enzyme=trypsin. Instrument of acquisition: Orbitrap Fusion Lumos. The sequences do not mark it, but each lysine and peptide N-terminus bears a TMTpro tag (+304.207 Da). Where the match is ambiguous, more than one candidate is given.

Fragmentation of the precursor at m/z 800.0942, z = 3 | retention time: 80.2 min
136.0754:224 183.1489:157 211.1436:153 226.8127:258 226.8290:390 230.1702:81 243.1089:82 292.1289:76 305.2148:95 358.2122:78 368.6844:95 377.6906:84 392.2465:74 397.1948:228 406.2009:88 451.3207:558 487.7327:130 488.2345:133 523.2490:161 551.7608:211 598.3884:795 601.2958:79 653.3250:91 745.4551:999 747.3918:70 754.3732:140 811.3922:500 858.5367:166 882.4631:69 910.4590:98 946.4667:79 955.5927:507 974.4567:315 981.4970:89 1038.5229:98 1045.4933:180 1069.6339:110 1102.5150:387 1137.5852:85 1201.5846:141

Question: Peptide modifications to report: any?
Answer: Yes, namely oxidation on M2.

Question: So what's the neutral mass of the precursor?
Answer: 2397.261 Da, from (m/z − 1.00728) × 3.

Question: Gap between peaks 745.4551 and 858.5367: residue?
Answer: The gap comes to 113.0816. The residue that fits is leucine or isoleucine (L/I), residue mass 113.0841.

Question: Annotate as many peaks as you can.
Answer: 451.3207 [y1], 598.3884 [y2], 745.4551 [y3], 858.5367 [y4], 955.5927 [y5], 1069.6339 [y6], 392.2465 [b1], 653.3250 [b3], 754.3732 [b4], 811.3922 [b5], 974.4567 [b6], 1045.4933 [b7], 1102.5150 [b8], 1201.5846 [b9], 747.3918 [b5-CH4SO], 910.4590 [b6-CH4SO], 981.4970 [b7-CH4SO], 1038.5229 [b8-CH4SO], 1137.5852 [b9-CH4SO], 946.4667 [a6], 183.1489 [int PL-CO], 211.1436 [int PL], 243.1089 [int QN], 292.1289 [int GYA], 358.2122 [int PLF], 136.0754 [imm(Y)], 305.2148 [intact tag]

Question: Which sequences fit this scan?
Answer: SM(+15.99)NTGYAGVQNPLFFK
Confidence: high, 99%

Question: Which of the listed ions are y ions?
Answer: y1, y2, y3, y4, y5 and y6.

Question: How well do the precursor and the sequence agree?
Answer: Referenced to the computed m/z of 800.0955, the error is -1.7 ppm.

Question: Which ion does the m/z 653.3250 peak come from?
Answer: The peak at m/z 653.3250 comes from b3, that is, the first 3 residues (SMN), charge 1+.